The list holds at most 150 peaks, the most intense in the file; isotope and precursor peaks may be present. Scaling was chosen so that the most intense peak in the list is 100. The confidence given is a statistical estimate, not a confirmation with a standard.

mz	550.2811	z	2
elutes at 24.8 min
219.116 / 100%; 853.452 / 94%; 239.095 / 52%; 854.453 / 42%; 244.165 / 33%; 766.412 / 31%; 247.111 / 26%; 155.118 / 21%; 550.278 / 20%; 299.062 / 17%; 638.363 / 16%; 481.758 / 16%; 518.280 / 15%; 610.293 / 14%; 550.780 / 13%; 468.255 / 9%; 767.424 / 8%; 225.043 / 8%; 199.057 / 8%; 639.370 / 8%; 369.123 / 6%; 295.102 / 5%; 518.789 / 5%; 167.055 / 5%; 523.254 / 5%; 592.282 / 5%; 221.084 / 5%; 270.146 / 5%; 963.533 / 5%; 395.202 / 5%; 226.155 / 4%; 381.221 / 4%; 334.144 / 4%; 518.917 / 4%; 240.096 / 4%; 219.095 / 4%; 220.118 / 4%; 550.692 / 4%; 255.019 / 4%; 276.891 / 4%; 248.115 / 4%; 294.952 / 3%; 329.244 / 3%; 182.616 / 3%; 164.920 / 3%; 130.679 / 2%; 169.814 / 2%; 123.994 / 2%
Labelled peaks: 219.116 -> a2 | 853.452 -> y9 | 854.453 -> y9 isotope | 244.165 -> y2 | 766.412 -> y8 | 247.111 -> b2 | 550.278 -> precursor(2+) | 638.363 -> y6 | 518.280 -> precursor-64(2+) | 550.780 -> precursor(2+) isotope | 468.255 -> y4 | 639.370 -> y6 isotope | 270.146 -> b3-64 | 395.202 -> internal-GISH | 226.155 -> y2-18 | 381.221 -> y3 | 334.144 -> b3 | 220.118 -> a2 isotope | 248.115 -> b2 isotope
Proposed peptide: M(+15.99)VSGAGISHPK
Probability: 99%
Lower-ranked matches: none close
Elemental formula: C46H78N14O15S; Backbone bonds with an ion: 6 of 10; Source protein: Zinc finger protein 18 (ZNF18, P17022); Taxon: Homo sapiens

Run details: Organism of origin: Homo sapiens. Proteolytic enzyme: trypsin. Fragment ions were generated by HCD.